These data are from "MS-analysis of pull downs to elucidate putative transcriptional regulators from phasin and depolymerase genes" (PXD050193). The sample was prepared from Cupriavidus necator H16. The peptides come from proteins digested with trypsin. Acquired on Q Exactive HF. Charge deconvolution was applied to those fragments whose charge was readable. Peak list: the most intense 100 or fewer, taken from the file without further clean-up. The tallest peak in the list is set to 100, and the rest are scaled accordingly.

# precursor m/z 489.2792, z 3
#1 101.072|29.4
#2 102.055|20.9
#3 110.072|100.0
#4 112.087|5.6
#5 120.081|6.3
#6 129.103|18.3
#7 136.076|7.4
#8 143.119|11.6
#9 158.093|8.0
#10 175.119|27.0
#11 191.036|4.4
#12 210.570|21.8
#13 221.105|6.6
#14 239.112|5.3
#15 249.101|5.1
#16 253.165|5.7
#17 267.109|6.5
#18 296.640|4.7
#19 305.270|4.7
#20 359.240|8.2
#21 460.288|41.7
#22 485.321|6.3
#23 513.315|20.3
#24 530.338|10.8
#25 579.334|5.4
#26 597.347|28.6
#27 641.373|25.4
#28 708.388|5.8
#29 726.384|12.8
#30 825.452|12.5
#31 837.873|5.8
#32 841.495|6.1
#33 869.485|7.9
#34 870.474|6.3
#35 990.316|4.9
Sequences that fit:
* LRGSVQVEHTLAR (confident, 99%)
Chemical formula: C62H108N22O19
Error: -0.2 ppm
Share of listed intensity explained: 78%
Backbone bonds with an ion: 7 of 12
Source protein: Isocitrate lyase (iclB, Q0K9J7)
Location: 35-47
Identified fragments: [(101.072, "immonium Q"), (102.055, "immonium E"), (110.072, "immonium H"), (112.087, "immonium R-NH3"), (158.093, "y1-NH3"), (175.119, "y1"), (221.105, "int. HT-H2O"), (239.112, "int. HT"), (249.101, "int. EH-H2O"), (253.165, "b2-NH3"), (267.109, "int. EH"), (359.240, "y3"), (460.288, "y4"), (485.321, "a5"), (513.315, "b5"), (579.334, "y5-H2O"), (597.347, "y5"), (641.373, "b6"), (726.384, "y6"), (825.452, "y7"), (841.495, "a8"), (869.485, "b8")]